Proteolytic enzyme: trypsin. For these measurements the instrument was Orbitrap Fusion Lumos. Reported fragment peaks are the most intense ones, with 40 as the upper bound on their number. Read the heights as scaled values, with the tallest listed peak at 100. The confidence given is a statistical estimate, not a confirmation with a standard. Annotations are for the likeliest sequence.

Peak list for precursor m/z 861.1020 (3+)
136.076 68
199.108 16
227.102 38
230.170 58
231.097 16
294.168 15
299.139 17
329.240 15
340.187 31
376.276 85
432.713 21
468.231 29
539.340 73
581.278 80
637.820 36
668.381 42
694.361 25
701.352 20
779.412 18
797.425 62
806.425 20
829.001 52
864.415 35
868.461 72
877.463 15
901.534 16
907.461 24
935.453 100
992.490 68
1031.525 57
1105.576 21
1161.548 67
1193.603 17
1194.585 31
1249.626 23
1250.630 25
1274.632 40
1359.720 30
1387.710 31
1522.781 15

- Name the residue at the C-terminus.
  Lysine, symbol K.

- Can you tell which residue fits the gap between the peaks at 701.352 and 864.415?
  The gap equals 163.063 and corresponds to tyrosine (Y), which has a residue mass of 163.063.

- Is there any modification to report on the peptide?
  Yes, this peptide has a TMT 6/10/11-plex tag on K18.

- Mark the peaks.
  y1 = 376.276 | y2 = 539.340 | y3 = 668.381 | y4 = 797.425 | y5 = 868.461 | y6 = 1031.525 | y7 = 1194.585 | b2 = 294.168 | b5 = 701.352 | b6 = 864.415 | b6²⁺ = 432.713 | b7 = 935.453 | b7²⁺ = 468.231 | b9 = 1161.548 | b9²⁺ = 581.278 | b10 = 1274.632 | b10²⁺ = 637.820 | b11 = 1387.710 | b11²⁺ = 694.361 | y4-H2O = 779.412 | a7 = 907.461 | a11 = 1359.720 | int PE-CO = 199.108 | int PE = 227.102 | int PEL = 340.187 | Imm-Y = 136.076 | intact tag = 230.170

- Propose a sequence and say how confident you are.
  RHPYFYAPELLYYAEEYK(tmt)
Match confidence: 0.99

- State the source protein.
  Albumin (ALB, P49064), residues 169 to 186.

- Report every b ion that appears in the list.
  b2, b5, b6, b7, b9, b10 and b11.

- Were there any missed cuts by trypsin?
  Missed cleavage count: 1; located after R1.